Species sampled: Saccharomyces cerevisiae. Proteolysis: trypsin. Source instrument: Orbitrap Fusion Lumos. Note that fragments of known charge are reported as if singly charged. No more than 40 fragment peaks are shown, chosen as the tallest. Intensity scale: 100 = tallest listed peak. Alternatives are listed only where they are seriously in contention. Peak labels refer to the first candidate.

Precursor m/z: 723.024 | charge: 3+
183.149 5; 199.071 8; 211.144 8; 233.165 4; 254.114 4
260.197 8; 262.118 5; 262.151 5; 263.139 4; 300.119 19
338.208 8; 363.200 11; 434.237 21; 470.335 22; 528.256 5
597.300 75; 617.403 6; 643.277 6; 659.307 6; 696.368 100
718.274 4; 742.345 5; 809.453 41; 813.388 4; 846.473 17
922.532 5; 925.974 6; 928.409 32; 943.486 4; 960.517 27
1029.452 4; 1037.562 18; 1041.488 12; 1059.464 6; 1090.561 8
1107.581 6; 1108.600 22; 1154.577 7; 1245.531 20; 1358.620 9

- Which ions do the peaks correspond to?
  y2+ = 262.151, y3+ = 363.200, y4+ = 434.237, y5+ = 597.300, y6+ = 696.368, y7+ = 809.453, y8+ = 922.532, y9+ = 1037.562, y10+ = 1108.600, b6+ = 659.307, b10+ = 1059.464, b12+ = 1245.531, b13+ = 1358.620, b2-H2O+ = 199.071, b3-H2O+ = 300.119, int(PL-CO) = 183.149, int(PL) = 211.144, int(VY) = 263.139, int(PLMADD) = 643.277

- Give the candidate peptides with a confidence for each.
  DTTPLMADDVADLIVYATSR
Match probability: 0.99

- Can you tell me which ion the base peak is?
  mz=696.368; ion=y6+; description=the last 6 residues (VYATSR), charge 1+